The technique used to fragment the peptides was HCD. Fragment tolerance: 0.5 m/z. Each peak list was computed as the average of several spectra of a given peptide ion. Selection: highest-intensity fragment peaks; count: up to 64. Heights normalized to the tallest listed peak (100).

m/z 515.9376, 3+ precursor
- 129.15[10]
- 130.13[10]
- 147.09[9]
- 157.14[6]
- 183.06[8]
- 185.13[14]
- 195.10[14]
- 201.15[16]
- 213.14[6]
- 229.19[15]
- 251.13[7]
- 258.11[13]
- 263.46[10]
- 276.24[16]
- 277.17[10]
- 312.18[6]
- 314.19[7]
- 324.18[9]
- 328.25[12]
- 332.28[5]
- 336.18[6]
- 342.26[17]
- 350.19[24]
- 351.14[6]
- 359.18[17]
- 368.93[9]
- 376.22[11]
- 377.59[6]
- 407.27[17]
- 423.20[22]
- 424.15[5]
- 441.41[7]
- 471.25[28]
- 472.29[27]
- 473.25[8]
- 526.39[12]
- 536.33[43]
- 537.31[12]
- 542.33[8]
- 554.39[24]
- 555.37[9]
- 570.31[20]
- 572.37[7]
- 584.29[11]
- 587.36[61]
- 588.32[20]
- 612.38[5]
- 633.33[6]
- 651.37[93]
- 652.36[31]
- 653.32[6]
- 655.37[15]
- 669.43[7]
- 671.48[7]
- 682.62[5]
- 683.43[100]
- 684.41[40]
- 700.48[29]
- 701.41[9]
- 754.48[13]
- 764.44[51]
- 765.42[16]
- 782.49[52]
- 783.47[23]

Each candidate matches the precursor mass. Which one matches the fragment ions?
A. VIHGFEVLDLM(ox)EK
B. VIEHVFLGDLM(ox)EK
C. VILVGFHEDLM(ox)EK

A, peptide VIHGFEVLDLM(ox)EK. The matched b and y ions number 16 for A, 8 for B and 7 for C.

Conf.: 99%
Fragment ions: 129.15 = y1-H2O, 147.09 = y1, 185.13 = a2, 213.14 = b2, 276.24 = y2, 332.28 = b3-H2O, 342.26 = b6 2+, 350.19 = b3, 351.14 = b3 isotope, 407.27 = b4, 423.20 = y3, 424.15 = y3 isotope, 526.39 = a5, 536.33 = y4, 537.31 = y4 isotope, 554.39 = b5, 555.37 = b5 isotope, 570.31 = y9 2+, 633.33 = y5-H2O, 651.37 = y5, 652.36 = y5 isotope, 683.43 = b6, 684.41 = b6 isotope, 700.48 = b12 2+, 764.44 = y6, 765.42 = y6 isotope, 782.49 = b7, 783.47 = b7 isotope